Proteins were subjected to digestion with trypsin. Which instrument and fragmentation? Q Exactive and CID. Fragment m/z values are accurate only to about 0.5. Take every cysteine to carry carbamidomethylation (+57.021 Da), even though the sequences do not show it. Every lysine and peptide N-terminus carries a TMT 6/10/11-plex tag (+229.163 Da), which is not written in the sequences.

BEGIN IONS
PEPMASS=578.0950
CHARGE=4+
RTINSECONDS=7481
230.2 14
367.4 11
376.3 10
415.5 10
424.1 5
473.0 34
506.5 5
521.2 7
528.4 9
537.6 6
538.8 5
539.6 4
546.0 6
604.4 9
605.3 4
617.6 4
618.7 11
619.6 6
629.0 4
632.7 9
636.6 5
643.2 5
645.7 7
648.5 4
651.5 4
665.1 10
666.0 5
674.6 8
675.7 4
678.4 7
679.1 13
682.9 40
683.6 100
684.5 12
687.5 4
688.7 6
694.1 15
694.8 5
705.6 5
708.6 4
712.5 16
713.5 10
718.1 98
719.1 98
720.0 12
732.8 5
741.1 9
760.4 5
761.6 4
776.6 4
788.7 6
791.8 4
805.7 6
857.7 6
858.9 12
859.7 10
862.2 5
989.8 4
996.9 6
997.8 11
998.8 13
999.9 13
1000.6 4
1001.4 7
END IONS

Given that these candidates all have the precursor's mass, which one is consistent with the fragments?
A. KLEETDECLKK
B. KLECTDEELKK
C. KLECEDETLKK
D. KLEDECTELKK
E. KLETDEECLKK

Candidate D. Matched b and y ions per candidate: 11 for A, 13 for B, 14 for C, 16 for D and 12 for E.

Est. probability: 99%
Assignments: 683.6: y7^2, 473.0: b4^2, 618.7: y6^2, 367.4: y2^2, 376.3: y1, 415.5: b3^2, 741.1: y8^2, 528.4: b5-H2O^2, 805.7: y9^2, 862.2: y10^2